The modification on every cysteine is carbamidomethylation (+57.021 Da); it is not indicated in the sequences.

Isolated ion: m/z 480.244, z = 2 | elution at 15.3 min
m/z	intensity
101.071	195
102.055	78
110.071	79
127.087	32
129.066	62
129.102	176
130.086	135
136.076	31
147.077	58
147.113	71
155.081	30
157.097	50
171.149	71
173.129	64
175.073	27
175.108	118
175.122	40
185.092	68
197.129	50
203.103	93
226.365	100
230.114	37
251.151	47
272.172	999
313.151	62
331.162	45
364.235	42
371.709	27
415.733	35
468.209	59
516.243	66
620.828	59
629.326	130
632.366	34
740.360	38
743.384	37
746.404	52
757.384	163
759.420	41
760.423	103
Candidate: TTQIEDPR
Probability: 0.99
Elemental formula: C39H66N12O16; Intensity explained: 58%; Bonds covered: 5 of 7; Neutral mass: 958.473 Da; Residues the ladder does not order: E5-D6
Ion assignments: 101.07 [imm Q], 102.06 [imm E], 175.11 [a2+], 175.12 [y1+], 185.09 [b2-H2O+], 203.10 [b2+], 230.11 [int(TQ)], 272.17 [y2+], 313.15 [b3-H2O+], 331.16 [b3+], 516.24 [y4+], 629.33 [y5+], 740.36 [y6-NH3+], 757.38 [y6+]

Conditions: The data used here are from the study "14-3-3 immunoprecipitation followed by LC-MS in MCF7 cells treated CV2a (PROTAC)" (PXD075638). Biological source: Homo sapiens. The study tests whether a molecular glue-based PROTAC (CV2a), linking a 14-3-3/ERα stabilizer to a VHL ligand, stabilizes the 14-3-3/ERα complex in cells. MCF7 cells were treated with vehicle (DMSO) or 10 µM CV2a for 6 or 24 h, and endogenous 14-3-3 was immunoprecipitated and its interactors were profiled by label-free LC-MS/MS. Recorded for this sample: strain: MCF7; material: cells; extract: pan-14-3-3 immunoprecipitation. Proteolytic enzyme: trypsin. Fragmentation was carried out by HCD, with Orbitrap Exploris 480 as the instrument.